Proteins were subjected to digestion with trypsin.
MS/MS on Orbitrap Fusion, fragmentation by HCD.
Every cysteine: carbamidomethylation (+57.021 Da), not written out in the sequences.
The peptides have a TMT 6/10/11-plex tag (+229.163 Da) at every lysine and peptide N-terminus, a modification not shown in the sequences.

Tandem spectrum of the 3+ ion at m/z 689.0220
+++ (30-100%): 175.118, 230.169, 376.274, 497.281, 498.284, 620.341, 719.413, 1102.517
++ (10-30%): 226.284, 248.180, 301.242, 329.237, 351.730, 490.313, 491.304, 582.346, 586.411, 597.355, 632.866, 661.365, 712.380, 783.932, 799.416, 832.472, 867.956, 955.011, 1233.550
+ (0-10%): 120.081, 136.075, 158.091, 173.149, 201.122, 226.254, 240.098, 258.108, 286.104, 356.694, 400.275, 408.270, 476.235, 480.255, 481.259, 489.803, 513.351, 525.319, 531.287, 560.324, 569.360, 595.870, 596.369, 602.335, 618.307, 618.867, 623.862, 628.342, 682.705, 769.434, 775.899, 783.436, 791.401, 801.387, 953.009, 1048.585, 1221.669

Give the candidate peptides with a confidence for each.
GPNVDSSTDMLVEDK (almost certain)

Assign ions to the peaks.
  230.17 whole tag
  376.27 y1+
  481.26 b3-NH3+
  491.30 y2+
  498.28 b3+
  569.36 a4+
  597.36 b4+
  602.34 y3-H2O+
  620.34 y3+
  712.38 b5+
  719.41 y4+
  799.42 b6+
  1102.52 b9+
  1233.55 b10+

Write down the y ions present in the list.
y1, y2, y3 and y4.

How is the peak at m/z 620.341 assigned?
The peak at m/z 620.341 comes from y3+, that is, the last 3 residues (EDK), charge 1+.

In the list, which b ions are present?
b3, b4, b5, b6, b9 and b10.